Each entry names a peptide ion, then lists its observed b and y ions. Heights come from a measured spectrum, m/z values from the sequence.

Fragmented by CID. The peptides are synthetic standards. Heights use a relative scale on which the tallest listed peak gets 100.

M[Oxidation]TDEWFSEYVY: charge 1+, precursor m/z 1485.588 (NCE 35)
m=493.160 i=2 (b4)
m=679.239 i=7 (b5)
m=807.356 i=2 (y6)
m=826.308 i=9 (b6)
m=913.340 i=4 (b7)
m=993.435 i=4 (y7)
m=1042.382 i=17 (b8)
m=1122.478 i=1 (y8)
m=1205.446 i=44 (b9)
m=1304.514 i=100 (b10)

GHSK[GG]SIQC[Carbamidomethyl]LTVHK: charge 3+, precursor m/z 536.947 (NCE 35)
m=195.088 i=14 (b2)
m=242.648 i=9 (y4 2+)
m=282.120 i=4 (b3)
m=284.172 i=6 (y2)
m=299.190 i=2 (y5 2+)
m=362.690 i=6 (b6 2+)
m=379.205 i=7 (y6 2+)
m=383.240 i=4 (y3)
m=426.720 i=10 (b7 2+)
m=443.234 i=9 (y7 2+)
m=484.288 i=28 (y4)
m=499.776 i=100 (y8 2+)
m=506.735 i=15 (b8 2+)
m=524.258 i=8 (b4)
m=563.277 i=5 (b9 2+)
m=597.372 i=15 (y5)
m=611.290 i=6 (b5)
m=613.801 i=5 (b10 2+)
m=663.335 i=4 (b11 2+)
m=664.361 i=18 (y10 2+)
m=707.877 i=42 (y11 2+)
m=724.374 i=12 (b6)
m=731.865 i=28 (b12 2+)
m=757.403 i=33 (y6)
m=852.432 i=4 (b7)
m=885.461 i=8 (y7)
m=1085.577 i=1 (y9)

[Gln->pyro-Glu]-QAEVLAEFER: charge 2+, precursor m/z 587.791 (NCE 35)
m=175.119 i=4 (y1)
m=183.076 i=1 (b2)
m=304.162 i=10 (y2)
m=312.119 i=10 (b3)
m=326.158 i=1 (y5 2+)
m=411.187 i=61 (b4)
m=432.235 i=3 (y7 2+)
m=451.230 i=65 (y3)
m=496.756 i=15 (y8 2+)
m=524.271 i=100 (b5)
m=532.275 i=3 (y9 2+)
m=580.273 i=53 (y4)
m=595.309 i=26 (b6)
m=651.310 i=95 (y5)
m=724.351 i=44 (b7)
m=764.394 i=66 (y6)
m=863.462 i=3 (y7)
m=871.420 i=12 (b8)
m=1000.462 i=10 (b9)

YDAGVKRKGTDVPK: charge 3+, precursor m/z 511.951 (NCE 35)
m=244.166 i=17 (y2)
m=279.098 i=17 (b2)
m=280.158 i=3 (y5 2+)
m=343.234 i=30 (y3)
m=350.135 i=3 (b3)
m=372.716 i=1 (y7 2+)
m=395.714 i=4 (b7 2+)
m=407.156 i=1 (b4)
m=450.767 i=7 (y8 2+)
m=458.261 i=30 (y4)
m=459.761 i=10 (b8 2+)
m=488.272 i=1 (b9 2+)
m=506.225 i=13 (b5)
m=559.309 i=1 (y5)
m=564.348 i=15 (y10 2+)
m=592.859 i=18 (y11 2+)
m=596.309 i=49 (b11 2+)
m=616.330 i=3 (y6)
m=628.378 i=100 (y12 2+)
m=645.844 i=72 (b12 2+)
m=685.891 i=27 (y13 2+)
m=694.370 i=21 (b13 2+)
m=744.425 i=1 (y7)

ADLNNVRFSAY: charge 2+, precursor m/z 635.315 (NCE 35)
m=182.081 i=5 (y1)
m=253.118 i=16 (y2)
m=300.155 i=3 (b3)
m=340.150 i=3 (y3)
m=414.198 i=4 (b4)
m=465.743 i=2 (b8 2+)
m=485.741 i=2 (y8 2+)
m=487.219 i=24 (y4)
m=509.259 i=14 (b9 2+)
m=528.241 i=9 (b5)
m=542.283 i=26 (y9 2+)
m=544.778 i=100 (b10 2+)
m=599.796 i=4 (y10 2+)
m=627.310 i=62 (b6)
m=643.320 i=50 (y5)
m=742.388 i=16 (y6)
m=783.411 i=32 (b7)
m=856.431 i=12 (y7)
m=930.479 i=10 (b8)
m=970.474 i=12 (y8)
m=1017.511 i=27 (b9)
m=1083.558 i=2 (y9)
m=1088.548 i=26 (b10)

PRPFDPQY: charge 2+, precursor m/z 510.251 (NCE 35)
m=182.081 i=8 (y1)
m=254.161 i=14 (b2)
m=310.140 i=3 (y2)
m=355.685 i=2 (b6 2+)
m=407.193 i=71 (y3)
m=419.714 i=84 (b7 2+)
m=498.282 i=4 (b4)
m=522.219 i=2 (y4)
m=613.309 i=100 (b5)
m=669.288 i=1 (y5)
m=710.362 i=3 (b6)
m=766.341 i=14 (y6)
m=838.421 i=17 (b7)

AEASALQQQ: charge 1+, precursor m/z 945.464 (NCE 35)
m=275.135 i=2 (y2)
m=403.194 i=18 (y3)
m=430.193 i=7 (b5)
m=516.278 i=16 (y4)
m=543.277 i=24 (b6)
m=587.315 i=11 (y5)
m=671.336 i=63 (b7)
m=674.347 i=15 (y6)
m=745.384 i=23 (y7)
m=799.394 i=100 (b8)
m=874.427 i=2 (y8)